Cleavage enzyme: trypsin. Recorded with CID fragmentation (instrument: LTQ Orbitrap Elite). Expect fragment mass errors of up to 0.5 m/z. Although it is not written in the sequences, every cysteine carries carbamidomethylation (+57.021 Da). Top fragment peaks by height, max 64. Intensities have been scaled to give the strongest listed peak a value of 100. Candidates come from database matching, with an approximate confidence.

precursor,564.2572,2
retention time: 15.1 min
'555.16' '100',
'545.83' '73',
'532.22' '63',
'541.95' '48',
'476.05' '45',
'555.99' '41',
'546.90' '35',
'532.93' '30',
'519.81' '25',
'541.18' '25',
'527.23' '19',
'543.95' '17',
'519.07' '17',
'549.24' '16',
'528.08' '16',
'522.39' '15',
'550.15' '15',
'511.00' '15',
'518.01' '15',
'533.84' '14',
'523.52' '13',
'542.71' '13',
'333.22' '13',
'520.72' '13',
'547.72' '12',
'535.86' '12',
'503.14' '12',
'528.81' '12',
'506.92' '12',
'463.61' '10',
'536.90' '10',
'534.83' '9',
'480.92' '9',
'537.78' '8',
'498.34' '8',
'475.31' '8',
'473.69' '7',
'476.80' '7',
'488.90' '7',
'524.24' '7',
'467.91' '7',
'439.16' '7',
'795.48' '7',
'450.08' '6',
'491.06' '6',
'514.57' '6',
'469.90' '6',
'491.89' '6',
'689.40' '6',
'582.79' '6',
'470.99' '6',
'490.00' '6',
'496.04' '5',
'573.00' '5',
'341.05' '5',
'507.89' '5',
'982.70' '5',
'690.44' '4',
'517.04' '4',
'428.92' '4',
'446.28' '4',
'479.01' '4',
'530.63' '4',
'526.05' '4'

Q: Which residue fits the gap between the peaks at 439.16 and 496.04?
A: The spacing comes out at 56.88. That corresponds to glycine (G), residue mass 57.02.

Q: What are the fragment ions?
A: y3 +GEK at 333.22; y4 +I at 446.28; y7 +GSV at 689.40; b4 at 439.16; b5 +G at 496.04; b8 +SVI at 795.48; y5-18 at 527.23; p-18^2+ at 555.16

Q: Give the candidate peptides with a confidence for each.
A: M[+15.9949]GSM[+15.9949]GSVIGEK
How sure: 98%

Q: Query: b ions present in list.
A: b4, b5 and b8.

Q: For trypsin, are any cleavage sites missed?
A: Zero missed sites.

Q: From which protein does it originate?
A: Acetyl-coenzyme A carboxylase carboxyl transferase subunit beta (accD, Q99TG2), residues 134 to 144.